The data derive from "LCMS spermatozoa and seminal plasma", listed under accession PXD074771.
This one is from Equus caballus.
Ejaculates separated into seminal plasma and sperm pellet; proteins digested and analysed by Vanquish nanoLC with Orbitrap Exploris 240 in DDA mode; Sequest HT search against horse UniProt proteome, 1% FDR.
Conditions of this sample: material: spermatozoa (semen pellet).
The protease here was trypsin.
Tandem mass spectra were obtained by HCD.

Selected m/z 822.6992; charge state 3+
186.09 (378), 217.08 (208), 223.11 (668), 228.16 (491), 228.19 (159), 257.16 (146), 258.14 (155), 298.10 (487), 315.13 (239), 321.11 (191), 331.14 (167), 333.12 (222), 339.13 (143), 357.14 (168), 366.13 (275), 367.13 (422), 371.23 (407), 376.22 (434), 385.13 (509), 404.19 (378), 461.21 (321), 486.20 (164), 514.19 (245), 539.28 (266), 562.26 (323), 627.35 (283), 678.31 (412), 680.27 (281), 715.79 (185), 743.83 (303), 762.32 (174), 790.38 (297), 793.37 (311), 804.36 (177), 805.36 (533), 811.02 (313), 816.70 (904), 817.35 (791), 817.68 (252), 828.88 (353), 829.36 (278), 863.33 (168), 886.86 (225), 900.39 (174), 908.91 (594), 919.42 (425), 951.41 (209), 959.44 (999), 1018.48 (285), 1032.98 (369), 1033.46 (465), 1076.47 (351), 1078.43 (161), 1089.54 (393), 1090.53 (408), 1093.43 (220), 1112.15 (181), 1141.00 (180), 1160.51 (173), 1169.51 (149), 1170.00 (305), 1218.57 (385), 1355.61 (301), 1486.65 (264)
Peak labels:
186.09 → b2
217.08 → internal ES
257.16 → y2-H2O
258.14 → y2-NH3
298.10 → b3-NH3
315.13 → b3
331.14 → internal C(cam)AV
333.12 → internal TC(cam)A
376.22 → y3
385.13 → b4-NH3
539.28 → y4
678.31 → y11²⁺
680.27 → b12-H2O²⁺
715.79 → b13-H2O²⁺
743.83 → y12²⁺
790.38 → y6
793.37 → y13²⁺
816.70 → prec-H2O³⁺
828.88 → y14²⁺
863.33 → b8-H2O
886.86 → b16-H2O²⁺
900.39 → y15-NH3²⁺
908.91 → y15²⁺
919.42 → y7
959.44 → y16²⁺
1018.48 → y8
1032.98 → y17²⁺
1076.47 → y18²⁺
1089.54 → y9
1090.53 → y9 iso1
1093.43 → b10-H2O
1141.00 → y19²⁺
1160.51 → b20²⁺
1169.51 → y20²⁺
1218.57 → y10
1355.61 → y11
1486.65 → y12
ID: QGESFTC(cam)AVMHEAVENHYTQK [almost certain]
Modifications: carbamidomethylation on C7; Bond coverage: 18 of 20; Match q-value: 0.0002; Source protein: Immunoglobulin heavy constant mu (IGHM, H9GZQ9); Residues: 428-448; Precursor neutral mass: 2465.076 Da; Residues the ladder does not order: N16-H17, T19-Q20